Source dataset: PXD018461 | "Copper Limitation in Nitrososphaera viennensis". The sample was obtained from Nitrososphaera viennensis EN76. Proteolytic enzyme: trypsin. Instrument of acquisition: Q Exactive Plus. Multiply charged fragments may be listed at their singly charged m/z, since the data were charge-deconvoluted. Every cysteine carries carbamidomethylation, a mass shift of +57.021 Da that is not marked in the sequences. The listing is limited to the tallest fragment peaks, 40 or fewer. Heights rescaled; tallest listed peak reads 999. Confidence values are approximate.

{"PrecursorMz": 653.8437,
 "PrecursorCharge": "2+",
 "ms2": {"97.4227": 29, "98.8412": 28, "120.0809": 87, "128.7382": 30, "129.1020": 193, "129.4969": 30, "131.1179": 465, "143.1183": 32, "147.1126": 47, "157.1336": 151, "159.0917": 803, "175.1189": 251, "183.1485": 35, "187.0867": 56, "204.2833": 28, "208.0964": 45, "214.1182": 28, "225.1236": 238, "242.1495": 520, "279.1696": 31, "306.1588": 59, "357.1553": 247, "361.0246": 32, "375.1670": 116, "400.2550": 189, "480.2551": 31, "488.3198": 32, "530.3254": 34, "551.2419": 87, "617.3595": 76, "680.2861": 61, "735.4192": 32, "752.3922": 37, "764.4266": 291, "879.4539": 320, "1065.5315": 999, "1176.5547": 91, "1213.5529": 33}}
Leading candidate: LQWDFSIIER
Reliability: 0.99
Modifications: none
Chemical formula: C61H91N15O17
Mass error: +0.8 ppm
Explained intensity: 63%
Backbone bonds with an ion: 6 of 9
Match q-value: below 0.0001
From protein: Putative AAA+ ATPase associated with various cellular activities (NVIE_006870, A0A060HNY1)
Protein positions: 112-121
Observed mass: 1305.673 Da
Fragment assignments:
  175.1189 y1
  530.3254 y4
  617.3595 y5
  764.4266 y6
  879.4539 y7
  1065.5315 y8
  242.1495 b2
  1176.5547 y9-NH3
  225.1236 b2-NH3
  120.0809 imm F
  159.0917 imm W